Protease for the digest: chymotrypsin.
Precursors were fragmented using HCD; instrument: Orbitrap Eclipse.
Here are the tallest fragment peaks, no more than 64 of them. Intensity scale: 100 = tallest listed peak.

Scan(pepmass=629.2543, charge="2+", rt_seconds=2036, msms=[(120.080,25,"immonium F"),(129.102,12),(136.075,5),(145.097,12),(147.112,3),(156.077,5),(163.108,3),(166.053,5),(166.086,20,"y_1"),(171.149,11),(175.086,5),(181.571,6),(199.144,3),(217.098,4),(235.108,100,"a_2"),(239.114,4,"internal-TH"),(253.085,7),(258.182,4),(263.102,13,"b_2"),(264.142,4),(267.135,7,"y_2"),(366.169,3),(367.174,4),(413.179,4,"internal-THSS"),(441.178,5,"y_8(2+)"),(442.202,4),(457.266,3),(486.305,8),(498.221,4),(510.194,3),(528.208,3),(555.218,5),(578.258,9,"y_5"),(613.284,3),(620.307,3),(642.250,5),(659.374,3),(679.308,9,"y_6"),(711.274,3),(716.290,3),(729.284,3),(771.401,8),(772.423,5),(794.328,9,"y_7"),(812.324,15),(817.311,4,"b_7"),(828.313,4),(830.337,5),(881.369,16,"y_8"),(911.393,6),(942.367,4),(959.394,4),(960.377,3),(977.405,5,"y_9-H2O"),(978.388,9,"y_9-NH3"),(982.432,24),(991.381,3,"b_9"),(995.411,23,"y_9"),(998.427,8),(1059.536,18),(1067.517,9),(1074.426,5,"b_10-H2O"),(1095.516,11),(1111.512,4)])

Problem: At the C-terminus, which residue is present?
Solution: Phenylalanine, symbol F.

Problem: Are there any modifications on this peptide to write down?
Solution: No.

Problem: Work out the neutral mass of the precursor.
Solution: Using (m/z − 1.00728) × 2, the mass is 1256.494 Da.

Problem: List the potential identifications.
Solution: DFNSDTHSSTF (confidence 99%)